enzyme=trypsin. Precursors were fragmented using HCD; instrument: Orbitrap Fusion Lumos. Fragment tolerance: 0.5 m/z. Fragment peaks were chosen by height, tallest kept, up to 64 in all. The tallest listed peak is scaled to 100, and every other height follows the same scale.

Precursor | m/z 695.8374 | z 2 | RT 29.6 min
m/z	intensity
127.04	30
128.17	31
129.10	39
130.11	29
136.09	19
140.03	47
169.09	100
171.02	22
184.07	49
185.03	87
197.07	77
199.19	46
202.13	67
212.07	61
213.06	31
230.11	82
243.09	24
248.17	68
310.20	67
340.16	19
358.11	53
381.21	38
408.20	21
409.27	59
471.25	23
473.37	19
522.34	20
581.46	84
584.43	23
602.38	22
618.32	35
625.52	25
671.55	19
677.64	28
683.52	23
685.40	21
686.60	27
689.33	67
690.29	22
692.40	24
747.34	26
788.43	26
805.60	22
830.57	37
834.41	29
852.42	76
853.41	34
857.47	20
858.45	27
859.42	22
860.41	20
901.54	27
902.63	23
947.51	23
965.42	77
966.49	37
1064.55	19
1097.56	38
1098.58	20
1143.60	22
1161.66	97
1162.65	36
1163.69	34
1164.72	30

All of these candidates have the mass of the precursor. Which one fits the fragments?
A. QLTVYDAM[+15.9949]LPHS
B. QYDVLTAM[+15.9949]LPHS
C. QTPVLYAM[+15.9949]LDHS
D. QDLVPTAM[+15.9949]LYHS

Option: C; peptide: QTPVLYAM[+15.9949]LDHS. b and y ion matches: 3 for A, 3 for B, 11 for C and 1 for D.

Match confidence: 99%
Labelled peaks:
ion	m/z
imm(Y)	136.09
a2	202.13
b2-H2O	212.07
b2	230.11
y2	243.09
b3-NH3	310.20
y3-H2O	340.16
y3	358.11
b4-H2O	408.20
b4-NH3	409.27
y4	471.25
b5-NH3	522.34
y10²⁺	581.46
y5	618.32
b6-NH3	685.40
y6	689.33
y6 iso1	690.29
y7-H2O	834.41
y7	852.42
y7 iso1	853.41
y8-H2O	947.51
y8	965.42
y8 iso1	966.49
y9	1064.55
y10-H2O	1143.60
y10	1161.66
y10 iso1	1162.65